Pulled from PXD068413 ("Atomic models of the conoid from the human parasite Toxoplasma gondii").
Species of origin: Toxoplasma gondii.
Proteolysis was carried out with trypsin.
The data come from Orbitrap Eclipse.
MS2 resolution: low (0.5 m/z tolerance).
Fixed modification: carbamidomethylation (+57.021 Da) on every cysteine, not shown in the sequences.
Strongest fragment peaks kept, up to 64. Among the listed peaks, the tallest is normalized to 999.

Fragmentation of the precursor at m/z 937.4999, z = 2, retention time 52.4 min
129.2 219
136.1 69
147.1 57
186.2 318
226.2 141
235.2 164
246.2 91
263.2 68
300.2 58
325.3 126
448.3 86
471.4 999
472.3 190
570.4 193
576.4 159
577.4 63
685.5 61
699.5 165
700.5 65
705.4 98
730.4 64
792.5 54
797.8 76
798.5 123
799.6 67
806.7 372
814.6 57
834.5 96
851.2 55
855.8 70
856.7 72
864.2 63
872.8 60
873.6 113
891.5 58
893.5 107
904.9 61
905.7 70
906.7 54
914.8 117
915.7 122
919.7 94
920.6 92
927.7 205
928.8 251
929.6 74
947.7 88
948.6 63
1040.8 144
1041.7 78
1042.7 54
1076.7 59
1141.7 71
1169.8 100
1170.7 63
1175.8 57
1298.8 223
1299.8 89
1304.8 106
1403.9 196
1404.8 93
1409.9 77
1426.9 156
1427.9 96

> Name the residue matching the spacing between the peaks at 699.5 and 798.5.
The gap is 99.0, which matches valine (V), residue mass 99.1.

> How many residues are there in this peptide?
Residue count: 16.

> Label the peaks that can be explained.
246.2 y2 +VK
471.4 y4 +PQ
570.4 y5 +V
699.5 y6 +E
798.5 y7 +V
927.7 y8 +E
1040.8 y9 +I
1169.8 y10 +E
1298.8 y11 +E
1426.9 y12 +Q
806.7 y14²⁺ +GK
263.2 b2 +YV
448.3 b4 +GK
576.4 b5 +Q
705.4 b6 +E
834.5 b7 +E
947.7 b8 +I
1076.7 b9 +E
1175.8 b10 +V
1304.8 b11 +E
1403.9 b12 +V
129.2 y1-H2O
1409.9 y12-NH3
235.2 a2
928.8 parent-H2O²⁺
472.3 y4 isotope
577.4 b5 isotope
700.5 y6 isotope
799.6 y7 isotope
948.6 b8 isotope
1041.7 y9 isotope
1170.7 y10 isotope
1299.8 y11 isotope
1404.8 b12 isotope
1427.9 y12 isotope

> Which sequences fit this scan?
* YVGKQEEIEVEVPQVK 99%

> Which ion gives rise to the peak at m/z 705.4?
Peak m/z 705.4 -> b6: the first 6 residues (YVGKQE), charge 1+.

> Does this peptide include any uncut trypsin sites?
Count: 1. Location: after K4.